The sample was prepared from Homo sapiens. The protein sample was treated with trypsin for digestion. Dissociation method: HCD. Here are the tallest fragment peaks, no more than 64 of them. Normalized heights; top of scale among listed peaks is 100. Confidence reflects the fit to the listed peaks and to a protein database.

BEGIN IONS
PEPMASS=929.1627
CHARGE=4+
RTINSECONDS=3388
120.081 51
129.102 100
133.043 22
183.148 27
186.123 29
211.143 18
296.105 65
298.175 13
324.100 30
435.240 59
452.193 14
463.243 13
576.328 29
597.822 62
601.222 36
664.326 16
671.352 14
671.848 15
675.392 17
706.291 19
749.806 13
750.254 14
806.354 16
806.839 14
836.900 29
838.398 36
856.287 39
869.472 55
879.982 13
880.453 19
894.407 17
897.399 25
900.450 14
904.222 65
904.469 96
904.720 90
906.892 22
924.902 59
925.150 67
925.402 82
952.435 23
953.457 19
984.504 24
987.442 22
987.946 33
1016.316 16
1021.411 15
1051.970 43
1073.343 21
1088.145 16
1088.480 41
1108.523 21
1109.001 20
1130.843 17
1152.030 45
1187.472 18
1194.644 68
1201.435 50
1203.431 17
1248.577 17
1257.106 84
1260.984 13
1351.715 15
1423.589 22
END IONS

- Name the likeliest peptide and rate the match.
  - C(+57.02)YKC(+57.02)EDC(+57.02)GKPLSIEADDNGC(+57.02)FPLDGHVLC(+57.02)RK (near certain)

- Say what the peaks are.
  m/z 129.102: y1-H2O
m/z 1257.106: y22(2+)
m/z 925.402: prec-NH3(4+) M+2
m/z 1194.644: y10
m/z 925.150: prec-NH3(4+) M+1
m/z 296.105: a2
m/z 597.822: y10(2+)
m/z 924.902: prec-NH3(4+)
m/z 435.240: y7(2+)
m/z 869.472: y7
m/z 120.081: immonium F
m/z 1201.435: b9
m/z 1152.030: y20(2+)
m/z 1051.970: y18(2+)
m/z 1088.480: y28(3+) M+1
m/z 856.287: b6
m/z 601.222: b9(2+)
m/z 838.398: y22(3+)
m/z 987.946: y17(2+) M+1
m/z 324.100: b2
m/z 186.123: int. GK
m/z 836.900: y14(2+)
m/z 576.328: y4
m/z 183.148: int. PL-CO
m/z 984.504: y8
m/z 133.043: a1
m/z 987.442: y17(2+)
m/z 1073.343: b8
m/z 1108.523: y19(2+)
m/z 953.457: y25(3+)
m/z 706.291: b11(2+)
m/z 211.143: int. PL
m/z 894.407: y15(2+)
m/z 1130.843: y29(3+)
m/z 675.392: y5
m/z 1248.577: y22-NH3(2+)
m/z 1016.316: b7
m/z 806.354: b13(2+)
m/z 1088.145: y28(3+)
m/z 671.848: y11(2+) M+1
m/z 1021.411: b17(2+)
m/z 452.193: b3
m/z 671.352: y11(2+)
m/z 463.243: y3
m/z 749.806: b12(2+)
m/z 298.175: int. PLS

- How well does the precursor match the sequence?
  The calculated m/z comes out at 929.1623, for an error of +0.4 ppm.

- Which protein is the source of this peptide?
  Zyxin (ZYX, Q15942), residues 534 to 564.

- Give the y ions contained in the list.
  y3, y4, y5, y7, y8, y10, y11, y14, y15, y17, y18, y19, y20, y22, y25, y28 and y29.